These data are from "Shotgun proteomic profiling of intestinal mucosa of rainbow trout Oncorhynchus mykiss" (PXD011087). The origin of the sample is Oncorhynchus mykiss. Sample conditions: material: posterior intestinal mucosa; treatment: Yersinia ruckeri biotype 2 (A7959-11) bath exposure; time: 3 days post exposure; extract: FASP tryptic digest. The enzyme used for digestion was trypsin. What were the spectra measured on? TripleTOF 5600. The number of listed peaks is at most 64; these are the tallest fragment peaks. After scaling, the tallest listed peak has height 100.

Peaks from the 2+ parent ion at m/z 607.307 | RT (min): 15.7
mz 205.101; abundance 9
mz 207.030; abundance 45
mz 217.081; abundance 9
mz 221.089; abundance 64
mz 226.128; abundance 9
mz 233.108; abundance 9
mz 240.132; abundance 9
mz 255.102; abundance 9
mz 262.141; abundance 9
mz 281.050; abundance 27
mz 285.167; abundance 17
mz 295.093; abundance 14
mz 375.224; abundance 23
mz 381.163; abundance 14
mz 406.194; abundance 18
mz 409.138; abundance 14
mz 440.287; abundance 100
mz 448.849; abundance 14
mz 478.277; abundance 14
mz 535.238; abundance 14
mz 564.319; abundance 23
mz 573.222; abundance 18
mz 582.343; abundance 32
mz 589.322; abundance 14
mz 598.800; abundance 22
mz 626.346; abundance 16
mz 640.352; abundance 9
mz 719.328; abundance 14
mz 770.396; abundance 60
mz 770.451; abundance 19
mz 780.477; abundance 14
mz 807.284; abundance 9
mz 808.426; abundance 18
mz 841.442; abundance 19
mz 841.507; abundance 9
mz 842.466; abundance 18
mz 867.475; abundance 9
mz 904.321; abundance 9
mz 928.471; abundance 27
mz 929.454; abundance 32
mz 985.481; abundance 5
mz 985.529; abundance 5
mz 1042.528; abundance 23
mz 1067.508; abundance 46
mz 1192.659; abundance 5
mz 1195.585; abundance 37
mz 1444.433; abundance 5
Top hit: QRPLSPESGDK - 90%
PTMs: none
Formula: C50H84N16O19
Monoisotopic mass: 1212.6099 Da
Intensity explained: 27%
Backbone bonds with an ion: 7 of 10
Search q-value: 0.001
Neutral mass: 1212.599 Da
Residues the ladder does not order: Q1-R2, P3-L4, S8-G9
Marked peaks:
- 262.141: y2
- 285.167: b2
- 406.194: y4
- 478.277: b4-NH3
- 535.238: y5
- 564.319: b5-H2O
- 582.343: b5
- 598.800: precursor-NH3^2+
- 719.328: y7
- 808.426: b7
- 929.454: y9
- 1067.508: b10